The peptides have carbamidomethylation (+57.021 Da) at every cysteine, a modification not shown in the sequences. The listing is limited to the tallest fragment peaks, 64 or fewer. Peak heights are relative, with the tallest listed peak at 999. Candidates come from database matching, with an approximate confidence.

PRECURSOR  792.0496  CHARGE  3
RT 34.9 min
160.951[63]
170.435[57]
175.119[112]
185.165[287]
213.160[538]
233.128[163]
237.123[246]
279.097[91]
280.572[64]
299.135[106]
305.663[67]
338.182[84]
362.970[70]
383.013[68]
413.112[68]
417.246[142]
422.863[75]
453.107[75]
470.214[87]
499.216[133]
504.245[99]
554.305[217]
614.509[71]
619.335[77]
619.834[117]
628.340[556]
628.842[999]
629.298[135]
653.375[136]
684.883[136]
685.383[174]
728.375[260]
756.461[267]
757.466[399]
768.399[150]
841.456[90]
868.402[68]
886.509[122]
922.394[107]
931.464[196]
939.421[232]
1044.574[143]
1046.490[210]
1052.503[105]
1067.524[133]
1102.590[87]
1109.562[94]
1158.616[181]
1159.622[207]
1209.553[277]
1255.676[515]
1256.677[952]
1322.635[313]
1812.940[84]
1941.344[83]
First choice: [Delta:H(2)C(2)]-AYDKYSNAILYDYDVHGNVK
Conf.: likely
Precursor neutral mass: 2373.127 Da
Assigned peaks:
a2+: 233.128
y4+: 417.246
b8++: 470.214
b4+: 504.245
y5+: 554.305
y6+: 653.375
y7+: 768.399
b8-NH3+: 922.394
y8+: 931.464
b8+: 939.421
y9+: 1046.490
b9+: 1052.503
y10+: 1209.553
y11+: 1322.635

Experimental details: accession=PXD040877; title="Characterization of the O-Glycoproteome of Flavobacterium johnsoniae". Organism(s): Flavobacterium johnsoniae UW101. The sample: strain: UW101; extract: SDS-PAGE gel bands, trypsin digest. The protease here was trypsin. Tandem mass spectra were obtained on Orbitrap Fusion Lumos.